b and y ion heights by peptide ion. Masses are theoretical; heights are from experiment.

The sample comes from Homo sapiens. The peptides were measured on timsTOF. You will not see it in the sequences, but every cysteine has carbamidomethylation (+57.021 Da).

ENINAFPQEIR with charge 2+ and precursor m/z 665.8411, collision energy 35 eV
357.177 ... 488 "b3"
471.220 ... 353 "b4"
542.257 ... 699 "b5"
642.357 ... 999 "y5"
786.378 ... 233 "b7"
789.425 ... 639 "y6"
860.462 ... 398 "y7"
974.505 ... 699 "y8"
1087.589 ... 346 "y9"

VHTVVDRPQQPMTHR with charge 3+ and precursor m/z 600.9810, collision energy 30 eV
237.135 ... 214 "b2"
338.182 ... 180 "b3"
413.226 ... 288 "y3"
452.754 ... 220 "b8 2+"
544.266 ... 126 "y4"
575.799 ... 148 "y9 2+"
633.312 ... 257 "y10 2+"
641.319 ... 80 "y5"
651.346 ... 126 "b6"
682.846 ... 151 "y11 2+"
732.380 ... 268 "y12 2+"
745.383 ... 268 "b13 2+"
782.904 ... 999 "y13 2+"
813.912 ... 191 "b14 2+"
851.434 ... 88 "y14 2+"
994.489 ... 26 "y8"
1032.558 ... 151 "b9"

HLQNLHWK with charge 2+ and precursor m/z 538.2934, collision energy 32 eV
251.150 ... 415 "b2"
333.192 ... 398 "y2"
379.209 ... 999 "b3"
606.336 ... 559 "b5"
697.378 ... 237 "y5"
743.395 ... 212 "b6"
825.437 ... 601 "y6"
938.521 ... 719 "y7"

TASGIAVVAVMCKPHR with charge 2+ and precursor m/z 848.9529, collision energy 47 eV
312.178 ... 527 "y2"
317.146 ... 999 "b4"
430.230 ... 566 "b5"
501.267 ... 614 "b6"
600.335 ... 330 "b7"
697.356 ... 574 "y5"
699.404 ... 527 "b8"
828.397 ... 488 "y6"
927.465 ... 503 "y7"
998.502 ... 189 "y8"
1000.550 ... 307 "b11"
1097.571 ... 275 "y9"
1196.639 ... 551 "y10"
1267.676 ... 94 "y11"

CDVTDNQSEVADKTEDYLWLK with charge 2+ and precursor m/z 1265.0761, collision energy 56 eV
260.197 ... 639 "y2"
375.133 ... 627 "b3"
446.276 ... 999 "y3"
591.208 ... 732 "b5"
705.251 ... 918 "b6"
722.424 ... 453 "y5"
833.309 ... 801 "b7"
837.451 ... 488 "y6"
1067.541 ... 453 "y8"
1195.636 ... 476 "y9"
1381.700 ... 407 "y11"

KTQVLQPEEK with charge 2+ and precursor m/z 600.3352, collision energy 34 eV
276.155 ... 432 "y2"
358.208 ... 136 "b3"
405.198 ... 189 "y3"
457.277 ... 234 "b4"
502.251 ... 999 "y4"
570.361 ... 469 "b5"
630.309 ... 214 "y5"
698.420 ... 374 "b6"
743.393 ... 419 "y6"
842.462 ... 506 "y7"
924.515 ... 243 "b8"
970.520 ... 185 "y8"
1053.557 ... 185 "b9"
1071.568 ... 358 "y9"

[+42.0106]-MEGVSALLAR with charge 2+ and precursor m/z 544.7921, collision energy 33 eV
303.101 ... 126 "b2"
359.240 ... 123 "y3"
360.122 ... 210 "b3"
459.191 ... 94 "b4"
472.324 ... 134 "y4"
543.361 ... 310 "y5"
546.223 ... 84 "b5"
630.393 ... 999 "y6"
729.462 ... 217 "y7"
786.483 ... 267 "y8"
915.526 ... 192 "y9"

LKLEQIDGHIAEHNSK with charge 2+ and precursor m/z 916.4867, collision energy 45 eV
484.313 ... 999 "b4"
485.247 ... 378 "y4"
614.289 ... 352 "y5"
685.326 ... 365 "y6"
725.456 ... 698 "b6"
798.410 ... 301 "y7"
840.483 ... 525 "b7"
992.491 ... 352 "y9"
1034.563 ... 365 "b9"
1107.518 ... 307 "y10"
1147.647 ... 416 "b10"
1218.684 ... 179 "b11"
1347.727 ... 122 "b12"
1348.660 ... 468 "y12"

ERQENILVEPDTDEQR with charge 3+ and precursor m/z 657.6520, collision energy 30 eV
430.691 ... 990 "y7 2+"
432.220 ... 460 "y3"
442.235 ... 813 "b7 2+"
491.769 ... 699 "b8 2+"
495.212 ... 80 "y8 2+"
543.252 ... 451 "b4"
601.288 ... 752 "y10 2+"
648.295 ... 265 "y5"
657.295 ... 893 "b5"
770.368 ... 999 "b13 2+"
770.379 ... 610 "b6"
860.374 ... 469 "y7"
883.463 ... 530 "b7"
982.532 ... 398 "b8"
989.417 ... 221 "y8"
1088.485 ... 416 "y9"
1111.574 ... 460 "b9"

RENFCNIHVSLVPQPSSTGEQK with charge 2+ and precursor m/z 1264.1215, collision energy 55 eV
649.315 ... 653 "y6"
833.400 ... 999 "y8"
1058.511 ... 435 "y10"
1170.547 ... 574 "b9"
1469.732 ... 89 "b12"
1593.823 ... 544 "y15"